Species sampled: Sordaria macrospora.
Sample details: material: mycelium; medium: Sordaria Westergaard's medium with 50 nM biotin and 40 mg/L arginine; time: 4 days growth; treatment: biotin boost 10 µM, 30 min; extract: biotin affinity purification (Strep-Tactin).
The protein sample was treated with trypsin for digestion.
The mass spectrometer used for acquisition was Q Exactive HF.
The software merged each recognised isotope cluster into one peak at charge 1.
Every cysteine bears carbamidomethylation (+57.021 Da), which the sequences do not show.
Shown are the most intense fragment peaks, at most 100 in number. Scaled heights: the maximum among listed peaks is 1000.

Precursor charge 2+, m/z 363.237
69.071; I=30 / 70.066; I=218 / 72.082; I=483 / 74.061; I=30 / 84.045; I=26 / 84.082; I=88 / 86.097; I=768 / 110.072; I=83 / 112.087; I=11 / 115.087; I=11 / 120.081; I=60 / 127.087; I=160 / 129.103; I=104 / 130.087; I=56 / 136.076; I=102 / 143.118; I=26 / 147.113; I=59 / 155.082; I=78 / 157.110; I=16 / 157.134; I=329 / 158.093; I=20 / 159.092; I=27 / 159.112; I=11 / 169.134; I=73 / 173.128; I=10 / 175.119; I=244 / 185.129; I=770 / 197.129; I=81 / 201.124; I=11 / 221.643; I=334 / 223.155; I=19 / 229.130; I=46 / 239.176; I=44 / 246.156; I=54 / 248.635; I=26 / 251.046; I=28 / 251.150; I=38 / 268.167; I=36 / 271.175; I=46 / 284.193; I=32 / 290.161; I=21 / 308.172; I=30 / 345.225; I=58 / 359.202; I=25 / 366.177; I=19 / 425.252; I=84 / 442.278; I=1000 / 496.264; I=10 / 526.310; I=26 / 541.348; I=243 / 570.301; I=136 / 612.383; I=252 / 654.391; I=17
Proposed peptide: IAVPVAR
Confidence: 95%
Mods: none | Formula: C33H60N10O8 | Intensity explained: 78% | Cleavages seen: 6 of 6 | Order not shown by the fragments: none
Fragment ions: 70.066 [P immonium], 72.082 [V immonium], 86.097 [L/I immonium], 112.087 [R-NH3 immonium], 157.110 [y1-H2O], 157.134 [a2], 158.093 [y1-NH3], 169.134 [internal VP-CO], 175.119 [y1], 185.129 [b2], 197.129 [internal VP], 221.643 [y4^2], 229.130 [y2-NH3], 246.156 [y2], 268.167 [internal AVP], 271.175 [y5^2], 345.225 [y3], 425.252 [y4-NH3], 442.278 [y4], 541.348 [y5], 612.383 [y6]